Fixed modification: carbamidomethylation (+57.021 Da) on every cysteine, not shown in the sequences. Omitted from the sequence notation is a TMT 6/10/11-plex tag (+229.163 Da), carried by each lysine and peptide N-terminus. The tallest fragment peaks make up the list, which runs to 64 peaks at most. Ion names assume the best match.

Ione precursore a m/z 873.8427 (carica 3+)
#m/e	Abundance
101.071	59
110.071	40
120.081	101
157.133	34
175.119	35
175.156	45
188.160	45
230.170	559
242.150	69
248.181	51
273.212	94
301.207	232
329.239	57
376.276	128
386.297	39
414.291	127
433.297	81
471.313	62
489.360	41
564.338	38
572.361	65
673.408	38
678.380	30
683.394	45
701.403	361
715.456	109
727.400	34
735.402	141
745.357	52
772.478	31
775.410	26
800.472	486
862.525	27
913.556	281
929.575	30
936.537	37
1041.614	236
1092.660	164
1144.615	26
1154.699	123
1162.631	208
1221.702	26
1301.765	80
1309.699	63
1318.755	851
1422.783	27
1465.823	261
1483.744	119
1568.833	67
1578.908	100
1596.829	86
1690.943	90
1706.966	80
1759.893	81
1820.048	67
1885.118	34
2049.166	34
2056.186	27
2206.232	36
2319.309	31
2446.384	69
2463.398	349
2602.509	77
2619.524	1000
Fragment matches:
- y1, 376.276
- y2, 433.297
- y3, 564.338
- y4, 678.380
- y5, 735.402
- y6, 1092.660
- y7, 1221.702
- y8, 1318.755
- y9, 1465.823
- y10, 1578.908
- y11, 1706.966
- y12, 1820.048
- y16, 2206.232
- y17, 2319.309
- b1, 301.207
- b2, 414.291
- b3, 471.313
- b4, 572.361
- b5, 701.403
- b6, 800.472
- b7, 913.556
- b8, 1041.614
- b9, 1154.699
- b10, 1301.765
- b13, 1885.118
- b15, 2056.186
- b5-H2O, 683.394
- a1, 273.212
- a2, 386.297
- a5, 673.408
- a6, 772.478
- p, 2619.524
- internal-IQ, 242.150
- Imm-Q, 101.071
- Imm-F, 120.081
- whole tag, 230.170
Sequence: ALGTEVIQLFPEKGNMGK [0.99]
PTMs: only the fixed ones; Formula: C110[13C]12H202N25[15N]3O32S; Calculated monoisotopic mass: 2618.5074 Da; Cleavages seen: 17 of 17; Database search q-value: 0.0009; Organism: Homo sapiens; Stretches of unproven order: none

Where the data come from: Species of origin: Homo sapiens. Experimental condition: material: esophageal biopsy; multiplexed: Barrett's esophagus, paired adjacent normal and non-Barrett's control biopsies. Digestion was done with trypsin. Instrument used: Q Exactive HF-X. Processing: isotope clusters collapsed and converted to charge 1; other peaks left as measured.